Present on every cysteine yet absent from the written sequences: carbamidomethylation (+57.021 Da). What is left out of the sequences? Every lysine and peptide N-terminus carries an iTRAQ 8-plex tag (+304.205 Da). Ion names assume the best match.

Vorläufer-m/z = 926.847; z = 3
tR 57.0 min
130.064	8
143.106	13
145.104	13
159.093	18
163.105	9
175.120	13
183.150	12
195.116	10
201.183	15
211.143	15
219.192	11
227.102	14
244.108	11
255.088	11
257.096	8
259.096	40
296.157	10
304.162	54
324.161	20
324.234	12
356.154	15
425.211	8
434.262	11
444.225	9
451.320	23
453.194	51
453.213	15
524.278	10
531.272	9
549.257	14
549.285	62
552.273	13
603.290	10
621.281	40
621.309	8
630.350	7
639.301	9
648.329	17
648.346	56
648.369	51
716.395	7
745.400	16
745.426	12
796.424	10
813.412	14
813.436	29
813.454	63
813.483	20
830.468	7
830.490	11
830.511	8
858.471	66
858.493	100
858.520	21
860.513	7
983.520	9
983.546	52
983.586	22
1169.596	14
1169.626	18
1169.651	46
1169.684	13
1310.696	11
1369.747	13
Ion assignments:
175.120  y1 +R
304.162  y2 +E
716.395  y6
813.454  y7 +P
983.546  y9 +GI
1169.626  y10 +W
1369.747  y12 +SI
434.262  b1 +E
549.285  b2 +D
648.346  b3 +V
745.400  b4 +P
858.493  b5 +L
1310.696  b9
796.424  y7-NH3
531.272  b2-H2O
630.350  b3-H2O
830.490  a5
444.225  internal SIWG
639.301  internal PPEEVS
159.093  imm. W
Potential peptides:
1) EDVPLPPEEVSIWGIPLLADER, 0.99
Modified residues: only the fixed ones | Theoretical neutral mass: 2777.4794 Da | Matched intensity: 41% | Bonds covered: 13 of 21 | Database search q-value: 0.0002

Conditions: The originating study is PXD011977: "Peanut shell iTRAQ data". Biological source: Arachis hypogaea. Recorded for this sample: run type: fraction series; material: shell; extract: high-pH reversed-phase peptide fraction; itraq channels: mixed treatment conditions. Digestion of the proteins employed trypsin. For these measurements the instrument was TripleTOF 5600.